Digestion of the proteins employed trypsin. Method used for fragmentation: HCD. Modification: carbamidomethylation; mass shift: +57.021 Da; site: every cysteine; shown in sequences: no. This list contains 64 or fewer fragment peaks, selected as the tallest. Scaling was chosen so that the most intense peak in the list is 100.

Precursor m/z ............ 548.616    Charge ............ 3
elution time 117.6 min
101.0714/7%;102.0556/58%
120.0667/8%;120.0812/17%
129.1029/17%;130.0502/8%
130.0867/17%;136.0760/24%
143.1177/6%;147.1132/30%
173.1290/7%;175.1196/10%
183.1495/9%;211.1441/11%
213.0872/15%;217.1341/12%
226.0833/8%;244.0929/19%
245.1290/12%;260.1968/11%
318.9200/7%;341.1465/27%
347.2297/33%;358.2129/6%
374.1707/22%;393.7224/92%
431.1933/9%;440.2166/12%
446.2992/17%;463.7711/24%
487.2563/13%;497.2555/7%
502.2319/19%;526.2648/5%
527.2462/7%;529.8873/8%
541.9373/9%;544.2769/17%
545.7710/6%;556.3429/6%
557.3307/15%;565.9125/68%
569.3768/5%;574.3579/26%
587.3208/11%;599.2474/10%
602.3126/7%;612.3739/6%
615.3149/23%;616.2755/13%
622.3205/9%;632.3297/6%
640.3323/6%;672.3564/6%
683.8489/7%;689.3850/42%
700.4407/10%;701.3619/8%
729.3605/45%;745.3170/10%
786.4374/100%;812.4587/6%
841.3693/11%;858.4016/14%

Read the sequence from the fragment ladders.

The precursor, m/z 548.616 with charge state 3+, has neutral mass 1642.826 Da.

Here is the y series, read from the C-terminus and starting from water plus a proton (19.018):
y1 147.1132: +128.0954 = K
y2 260.1968: +113.0836 = L/I
y3 347.2297: +87.0329 = S
y4 446.2992: +99.0695 = V
y5 574.3579: +128.0587 = Q
y6 689.3850: +115.0271 = D
y7 786.4374: +97.0524 = P
Delta (MH+ - last y): 857.40 = unidentified residues

b series from the N-terminal end, starting value H+ (1.007):
b2 211.1441: +210.1368 = a gap that fits L/I + P (order open)
b3 358.2129: +147.0688 = F
b4 487.2563: +129.0434 = E
b5 544.2769: +57.0206 = G
b6 615.3149: +71.0380 = A
b7 729.3605: +114.0456 = N
b8 858.4016: +129.0411 = E

Together the steps give <210.1368>FEGANEPDQVSLK, with each open stretch written as its mass. Leu and Ile weigh the same, so both are written L.

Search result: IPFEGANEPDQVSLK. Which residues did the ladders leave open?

Gap 210.1368 -> IP (210.137)
The peptide's calculated mass is 1642.820 Da.

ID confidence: 98%
Annotated peaks: imm Q (101.0714); imm E (102.0556); imm F (120.0812); y_1-H2O (129.1029); y_1-NH3 (130.0867); y_1 (147.1132); a_2 (183.1495); b_2 (211.1441); PD internal (213.0872); PF-CO internal (217.1341); NE-H2O internal (226.0833); NE internal (244.0929); PF internal (245.1290); y_2 (260.1968); NEP internal (341.1465); y_3 (347.2297); b_3 (358.2129); PFE internal (374.1707); y_7^2 (393.7224); PFEG internal (431.1933); PDQV internal (440.2166); y_4 (446.2992); b_4 (487.2563); PFEGA internal (502.2319); b_5-H2O (526.2648); PDQVS internal (527.2462); b_5 (544.2769); y_5-H2O (556.3429); y_5-NH3 (557.3307); y_5 (574.3579); a_6 (587.3208); b_6 (615.3149); PFEGAN internal (616.2755); PDQVSL internal (640.3323); y_6-NH3 (672.3564); y_6 (689.3850); a_7 (701.3619); b_7 (729.3605); y_7 (786.4374); b_8-NH3 (841.3693); b_8 (858.4016)